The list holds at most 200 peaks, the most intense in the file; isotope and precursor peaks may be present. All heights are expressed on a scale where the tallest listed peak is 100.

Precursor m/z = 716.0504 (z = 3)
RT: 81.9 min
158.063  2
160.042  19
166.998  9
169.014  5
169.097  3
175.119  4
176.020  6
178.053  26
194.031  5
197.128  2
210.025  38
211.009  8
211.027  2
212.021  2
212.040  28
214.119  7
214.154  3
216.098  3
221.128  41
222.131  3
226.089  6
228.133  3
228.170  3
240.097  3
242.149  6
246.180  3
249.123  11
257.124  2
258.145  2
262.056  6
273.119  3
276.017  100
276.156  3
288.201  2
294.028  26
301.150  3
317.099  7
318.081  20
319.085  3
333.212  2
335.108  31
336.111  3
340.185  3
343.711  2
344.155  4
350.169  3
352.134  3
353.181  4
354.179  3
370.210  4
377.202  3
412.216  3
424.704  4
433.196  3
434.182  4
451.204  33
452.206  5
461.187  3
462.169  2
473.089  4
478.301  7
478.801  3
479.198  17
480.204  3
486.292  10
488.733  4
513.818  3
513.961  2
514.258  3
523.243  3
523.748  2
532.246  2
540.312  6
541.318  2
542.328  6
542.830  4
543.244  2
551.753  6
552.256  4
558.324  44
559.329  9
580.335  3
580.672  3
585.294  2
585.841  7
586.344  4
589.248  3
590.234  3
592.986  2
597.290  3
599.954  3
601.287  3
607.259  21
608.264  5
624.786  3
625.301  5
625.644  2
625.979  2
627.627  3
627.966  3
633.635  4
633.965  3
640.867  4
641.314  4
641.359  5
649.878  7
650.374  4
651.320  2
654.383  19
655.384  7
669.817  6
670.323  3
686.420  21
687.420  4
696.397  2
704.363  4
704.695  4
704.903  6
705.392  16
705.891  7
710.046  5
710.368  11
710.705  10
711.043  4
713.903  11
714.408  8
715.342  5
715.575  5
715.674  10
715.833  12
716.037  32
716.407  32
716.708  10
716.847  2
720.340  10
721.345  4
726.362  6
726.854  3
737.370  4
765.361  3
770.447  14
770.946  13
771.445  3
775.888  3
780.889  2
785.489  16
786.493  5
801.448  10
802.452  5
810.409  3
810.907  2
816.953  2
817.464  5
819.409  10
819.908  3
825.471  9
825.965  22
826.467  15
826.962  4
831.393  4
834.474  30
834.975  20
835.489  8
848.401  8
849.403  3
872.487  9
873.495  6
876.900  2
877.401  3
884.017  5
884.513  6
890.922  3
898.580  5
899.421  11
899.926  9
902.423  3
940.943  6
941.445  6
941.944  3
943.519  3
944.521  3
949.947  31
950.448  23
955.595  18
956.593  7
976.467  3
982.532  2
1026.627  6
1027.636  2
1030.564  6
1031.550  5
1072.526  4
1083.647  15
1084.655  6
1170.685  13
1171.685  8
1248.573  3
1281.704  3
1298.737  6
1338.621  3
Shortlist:
* IERVKVKTESQDPTSSWR (confidence 60%)
Measured neutral mass: 2145.129 Da
Annotated peaks: 175.119 -> y1 | 424.704 -> y7(2+) | 488.733 -> y8(2+) | 523.243 -> y9-H2O(2+) | 523.748 -> y9-H2O(2+) isotope | 532.246 -> y9(2+) | 542.328 -> b9(2+) | 542.830 -> b9(2+) isotope | 585.841 -> b10(2+) | 586.344 -> b10(2+) isotope | 640.867 -> b11-H2O(2+) | 641.359 -> b11-NH3(2+) | 649.878 -> b11(2+) | 650.374 -> b11(2+) isotope | 710.046 -> parent-H2O(3+) | 710.368 -> parent-NH3(3+) | 710.705 -> parent-NH3(3+) isotope | 711.043 -> parent-NH3(3+) 2nd isotope | 848.401 -> y7 | 849.403 -> y7 isotope | 976.467 -> y8 | 1083.647 -> b9 | 1084.655 -> b9 isotope | 1170.685 -> b10 | 1171.685 -> b10 isotope | 1281.704 -> b11-NH3 | 1298.737 -> b11

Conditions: Species listed for the study: Homo sapiens and Mus musculus. Proteolytic enzyme: trypsin. These spectra were measured on Q Exactive.